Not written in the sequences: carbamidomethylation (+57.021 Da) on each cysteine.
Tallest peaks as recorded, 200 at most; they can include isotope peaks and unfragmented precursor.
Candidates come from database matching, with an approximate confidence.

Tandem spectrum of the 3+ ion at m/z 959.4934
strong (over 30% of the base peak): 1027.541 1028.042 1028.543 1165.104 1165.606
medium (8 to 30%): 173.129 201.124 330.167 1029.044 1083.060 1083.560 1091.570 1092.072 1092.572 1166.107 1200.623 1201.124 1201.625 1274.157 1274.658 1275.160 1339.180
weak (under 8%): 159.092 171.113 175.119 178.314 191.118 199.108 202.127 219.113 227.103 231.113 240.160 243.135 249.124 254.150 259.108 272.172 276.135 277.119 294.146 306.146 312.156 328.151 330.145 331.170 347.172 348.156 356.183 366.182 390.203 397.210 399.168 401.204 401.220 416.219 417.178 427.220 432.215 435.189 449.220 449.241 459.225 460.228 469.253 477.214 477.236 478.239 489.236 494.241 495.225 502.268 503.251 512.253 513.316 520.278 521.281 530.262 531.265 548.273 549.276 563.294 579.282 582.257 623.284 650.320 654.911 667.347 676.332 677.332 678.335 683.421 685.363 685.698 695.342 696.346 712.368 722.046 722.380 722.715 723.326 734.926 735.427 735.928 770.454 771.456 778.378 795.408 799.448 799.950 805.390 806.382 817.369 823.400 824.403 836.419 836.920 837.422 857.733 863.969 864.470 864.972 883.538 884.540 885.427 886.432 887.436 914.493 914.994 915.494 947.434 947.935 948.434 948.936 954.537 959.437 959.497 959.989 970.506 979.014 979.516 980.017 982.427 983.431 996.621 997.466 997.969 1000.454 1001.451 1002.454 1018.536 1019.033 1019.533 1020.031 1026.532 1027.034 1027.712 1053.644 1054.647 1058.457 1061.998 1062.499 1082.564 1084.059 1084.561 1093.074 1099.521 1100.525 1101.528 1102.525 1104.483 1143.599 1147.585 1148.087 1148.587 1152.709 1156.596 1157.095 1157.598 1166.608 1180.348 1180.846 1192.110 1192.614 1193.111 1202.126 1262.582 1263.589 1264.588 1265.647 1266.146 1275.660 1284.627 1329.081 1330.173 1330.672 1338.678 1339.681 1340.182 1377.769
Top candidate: SLEFAFQPETEECRVGILSGLGALPR
Probability correct: 99%
Modified residues: only the fixed ones
Elemental formula: C127H202N34O40S
Intensity explained: 91%
Bonds covered: 21 of 25
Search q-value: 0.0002
Protein match: FRAS1-related extracellular matrix protein 2 (FREM2, Q5SZK8)
Position in protein: 204-229
Taxon: Homo sapiens
Precursor neutral mass: 2875.458 Da
Identified fragments: 171.113 [internal GI], 173.129 [a2], 175.119 [y1], 191.118 [internal FA-CO], 199.108 [internal PE-CO], 201.124 [b2], 202.127 [b2 isotope], 219.113 [internal FA], 227.103 [internal PE], 243.135 [internal LE], 249.124 [internal EF-CO], 259.108 [internal EF-H2O], 272.172 [y2], 276.135 [internal FQ], 277.119 [internal EF], 312.156 [b3-H2O], 328.151 [internal PET], 330.145 [internal EFA-H2O], 330.167 [b3], 331.170 [b3 isotope], 347.172 [internal AFQ], 348.156 [internal EFA], 366.182 [internal FAF], 390.203 [internal LEF], 449.241 [a4], 459.225 [b4-H2O], 460.228 [b4-H2O isotope], 477.236 [b4], 478.239 [b4 isotope], 494.241 [internal FAFQ], 495.225 [internal EFAF], 513.316 [y5], 520.278 [a5], 521.281 [a5 isotope], 530.262 [b5-H2O], 531.265 [b5-H2O isotope], 548.273 [b5], 549.276 [b5 isotope], 654.911 [y13^2], 667.347 [a6], 677.332 [b6-H2O], 678.335 [b6-H2O isotope], 683.421 [y7], 695.342 [b6], 696.346 [b6 isotope], 734.926 [y14^2], 735.427 [y14^2 isotope], 735.928 [y14^2 2nd isotope], 770.454 [y8], 771.456 [y8 isotope], 795.408 [a7], 799.448 [y15^2], 799.950 [y15^2 isotope], 805.390 [b7-H2O], 806.382 [b7-NH3], 823.400 [b7], 824.403 [b7 isotope], 863.969 [y16^2], 864.470 [y16^2 isotope], 864.972 [y16^2 2nd isotope], 883.538 [y9], 884.540 [y9 isotope], 914.493 [y17^2], 914.994 [y17^2 isotope], 915.494 [y17^2 2nd isotope], 959.497 [prec^3], 970.506 [y18-NH3^2], 979.014 [y18^2], 979.516 [y18^2 isotope], 980.017 [y18^2 2nd isotope], 996.621 [y10], 997.466 [b17^2], 997.969 [b17^2 isotope], 1018.536 [y19-H2O^2], 1019.033 [y19-NH3^2], 1019.533 [y19-NH3^2 isotope], 1020.031 [y19-NH3^2 2nd isotope], 1027.541 [y19^2], 1028.042 [y19^2 isotope], 1028.543 [y19^2 2nd isotope], 1029.044 [y19^2 3rd isotope], 1053.644 [y11], 1054.647 [y11 isotope], 1082.564 [y20-H2O^2], 1083.060 [y20-NH3^2], 1083.560 [y20-NH3^2 isotope], 1084.059 [y20-NH3^2 2nd isotope], 1084.561 [y20-NH3^2 3rd isotope], 1091.570 [y20^2], 1092.072 [y20^2 isotope], 1092.572 [y20^2 2nd isotope], 1093.074 [y20^2 3rd isotope], 1152.709 [y12], 1156.596 [y21-NH3^2], 1157.095 [y21-NH3^2 isotope], 1157.598 [y21-NH3^2 2nd isotope], 1165.104 [y21^2], 1165.606 [y21^2 isotope], 1166.107 [y21^2 2nd isotope], 1166.608 [y21^2 3rd isotope], 1192.110 [y22-NH3^2], 1192.614 [y22-NH3^2 isotope], 1193.111 [y22-NH3^2 2nd isotope], 1200.623 [y22^2], 1201.124 [y22^2 isotope], 1201.625 [y22^2 2nd isotope], 1202.126 [y22^2 3rd isotope], 1265.647 [y23-NH3^2], 1266.146 [y23-NH3^2 isotope], 1274.157 [y23^2], 1274.658 [y23^2 isotope], 1275.160 [y23^2 2nd isotope], 1275.660 [y23^2 3rd isotope], 1330.173 [y24-NH3^2], 1330.672 [y24-NH3^2 isotope], 1338.678 [y24^2], 1339.180 [y24^2 isotope], 1339.681 [y24^2 2nd isotope], 1340.182 [y24^2 3rd isotope]

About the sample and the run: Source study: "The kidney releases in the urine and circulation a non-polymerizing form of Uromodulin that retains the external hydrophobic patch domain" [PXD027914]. organism=Homo sapiens. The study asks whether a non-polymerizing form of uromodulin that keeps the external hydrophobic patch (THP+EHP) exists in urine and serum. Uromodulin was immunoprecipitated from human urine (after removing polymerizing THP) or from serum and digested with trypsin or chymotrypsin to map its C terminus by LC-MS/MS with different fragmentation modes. Conditions of this sample: method: Orbitrap Fusion Lumos, trypsin digest, EThcD. The enzyme used for digestion was trypsin. Note that fragmentation was by HCD.